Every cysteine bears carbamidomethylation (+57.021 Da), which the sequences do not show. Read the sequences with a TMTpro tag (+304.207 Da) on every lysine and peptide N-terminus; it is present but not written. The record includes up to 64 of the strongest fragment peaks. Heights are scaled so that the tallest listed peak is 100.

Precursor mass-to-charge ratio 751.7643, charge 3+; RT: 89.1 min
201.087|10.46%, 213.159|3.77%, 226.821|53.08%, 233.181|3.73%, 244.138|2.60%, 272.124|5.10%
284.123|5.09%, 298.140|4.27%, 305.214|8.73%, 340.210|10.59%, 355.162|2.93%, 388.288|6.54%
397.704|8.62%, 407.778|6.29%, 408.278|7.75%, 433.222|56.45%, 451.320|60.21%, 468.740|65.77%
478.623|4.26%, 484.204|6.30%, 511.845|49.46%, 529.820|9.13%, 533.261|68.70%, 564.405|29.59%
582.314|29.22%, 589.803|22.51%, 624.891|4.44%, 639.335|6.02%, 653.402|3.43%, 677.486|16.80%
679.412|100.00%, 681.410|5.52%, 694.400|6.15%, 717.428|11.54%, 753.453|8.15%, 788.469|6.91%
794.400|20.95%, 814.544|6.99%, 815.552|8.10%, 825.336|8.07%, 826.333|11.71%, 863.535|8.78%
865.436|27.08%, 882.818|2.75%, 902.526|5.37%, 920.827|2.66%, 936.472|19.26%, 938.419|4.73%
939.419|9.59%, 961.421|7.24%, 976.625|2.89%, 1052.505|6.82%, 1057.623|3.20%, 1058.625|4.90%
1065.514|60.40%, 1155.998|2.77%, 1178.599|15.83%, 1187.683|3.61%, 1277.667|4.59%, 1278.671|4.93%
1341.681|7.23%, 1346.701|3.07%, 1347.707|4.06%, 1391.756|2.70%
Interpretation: NYPDAAELVLLAPMK (prob. 0.99)
Modifications: only the fixed ones | Chemical formula: C91[13C]14H171N19[15N]4O28S | Calculated mass: 2252.2736 Da | Backbone bonds with an ion: 10 of 14 | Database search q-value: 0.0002 | Precursor neutral mass: 2252.271 Da | Residues the ladder does not order: N1-Y2, P3-D4, L11-A12, P13-M14
Annotation: 272.124: int(AAE), 284.123: int(PDA), 305.214: cleaved tag, 340.210: y3 2+, 355.162: int(PDAA), 451.320: y1, 484.204: int(PDAAE), 582.314: b2, 679.412: y3, 794.400: b4, 863.535: y5, 865.436: b5, 936.472: b6, 976.625: y6, 1065.514: b7, 1178.599: b8, 1277.667: b9, 1278.671: b9 iso1

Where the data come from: The proteins underwent trypsin digestion. Recorded on Orbitrap Fusion Lumos.